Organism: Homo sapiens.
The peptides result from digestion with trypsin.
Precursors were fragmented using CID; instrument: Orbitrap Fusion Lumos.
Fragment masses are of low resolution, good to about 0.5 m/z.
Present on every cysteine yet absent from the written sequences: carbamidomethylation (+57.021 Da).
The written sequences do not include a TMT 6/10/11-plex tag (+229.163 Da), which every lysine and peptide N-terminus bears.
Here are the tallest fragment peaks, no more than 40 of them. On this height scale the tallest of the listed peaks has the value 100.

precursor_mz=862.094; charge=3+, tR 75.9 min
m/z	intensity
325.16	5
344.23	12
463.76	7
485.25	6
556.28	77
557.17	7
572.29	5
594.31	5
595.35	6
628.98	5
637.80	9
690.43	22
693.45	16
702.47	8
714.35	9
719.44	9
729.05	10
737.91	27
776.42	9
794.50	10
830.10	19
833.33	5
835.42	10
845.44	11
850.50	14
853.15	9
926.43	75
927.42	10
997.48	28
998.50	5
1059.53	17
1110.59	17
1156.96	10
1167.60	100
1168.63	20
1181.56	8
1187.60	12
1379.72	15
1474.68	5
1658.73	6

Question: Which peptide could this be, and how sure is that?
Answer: PSASFGSPVQSEALAPDSMSHPR
Confidence: 0.99

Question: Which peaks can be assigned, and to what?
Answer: 463.76 -> y8^2+, 485.25 -> b3, 572.29 -> b4, 594.31 -> b10^2+, 628.98 -> b11-H2O^2+, 637.80 -> b11^2+, 690.43 -> y13-H2O^2+, 693.45 -> b12-H2O^2+, 702.47 -> b12^2+, 714.35 -> y6, 719.44 -> b5, 729.05 -> b13-H2O^2+, 737.91 -> b13^2+, 776.42 -> b6, 794.50 -> b14^2+, 830.10 -> b15^2+, 835.42 -> a7, 845.44 -> b7-H2O, 926.43 -> y8, 927.42 -> y8 M+1, 997.48 -> y9, 998.50 -> y9 M+1, 1059.53 -> b9, 1110.59 -> y10, 1156.96 -> b21^2+, 1181.56 -> y11, 1187.60 -> b10, 1474.68 -> b13, 1658.73 -> b15